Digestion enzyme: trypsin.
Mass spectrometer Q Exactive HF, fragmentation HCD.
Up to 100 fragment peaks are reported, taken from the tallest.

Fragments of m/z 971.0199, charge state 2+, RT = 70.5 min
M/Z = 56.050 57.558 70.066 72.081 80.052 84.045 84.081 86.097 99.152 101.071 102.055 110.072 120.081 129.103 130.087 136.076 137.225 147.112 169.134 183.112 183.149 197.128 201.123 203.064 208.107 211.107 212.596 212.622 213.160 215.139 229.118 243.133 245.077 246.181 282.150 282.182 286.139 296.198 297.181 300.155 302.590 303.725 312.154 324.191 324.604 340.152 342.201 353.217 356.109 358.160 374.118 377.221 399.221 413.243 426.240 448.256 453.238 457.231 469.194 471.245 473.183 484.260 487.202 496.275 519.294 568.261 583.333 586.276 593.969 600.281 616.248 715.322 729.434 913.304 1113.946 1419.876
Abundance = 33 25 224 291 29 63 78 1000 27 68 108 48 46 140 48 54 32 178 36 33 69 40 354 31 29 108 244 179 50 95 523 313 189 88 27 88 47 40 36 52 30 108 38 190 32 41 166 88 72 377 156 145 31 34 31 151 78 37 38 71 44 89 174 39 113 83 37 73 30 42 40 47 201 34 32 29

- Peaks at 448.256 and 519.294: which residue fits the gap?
  Gap of 71.038 observed, consistent with residue mass 71.037 for alanine (A).

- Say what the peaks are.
  147.11 [y1 +K], 246.18 [y2 +V], 377.22 [y3 +M], 448.26 [y4 +A], 519.29 [y5 +A], 729.43 [y7 +PI], 229.12 [b2 +EV], 342.20 [b3 +L], 471.25 [b4 +E], 586.28 [b5 +D], 715.32 [b6 +E], 129.10 [y1-H2O], 130.09 [y1-NH3], 211.11 [b2-H2O], 324.19 [b3-H2O], 453.24 [b4-H2O], 568.26 [b5-H2O], 102.06 [a1], 201.12 [a2], 169.13 [int. VP-CO], 197.13 [int. VP], 213.16 [int. VL], 215.14 [int. LE-CO], 243.13 [int. LE], 245.08 [int. ED], 282.18 [int. PIA], 286.14 [int. GLD], 300.16 [int. ELG], 312.15 [int. DVP], 340.15 [int. LED-H2O], 353.22 [int. PIAA], 356.11 [int. EDE-H2O], 358.16 [int. LED], 374.12 [int. EDE], 399.22 [int. LGLD], 457.23 [int. VLED], 484.26 [int. PIAAM], 487.20 [int. LEDE], 70.07 [P immonium], 72.08 [V immonium], 84.05 [E-H2O immonium], 84.08 [K-NH3 immonium], 86.10 [L/I immonium]

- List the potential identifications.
  EVLEDELGLDVPIAAMVK (confident, 99%)

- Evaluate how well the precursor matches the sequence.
  Theory gives m/z 971.0161; the error is then +3.9 ppm.

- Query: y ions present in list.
  y1, y2, y3, y4, y5 and y7.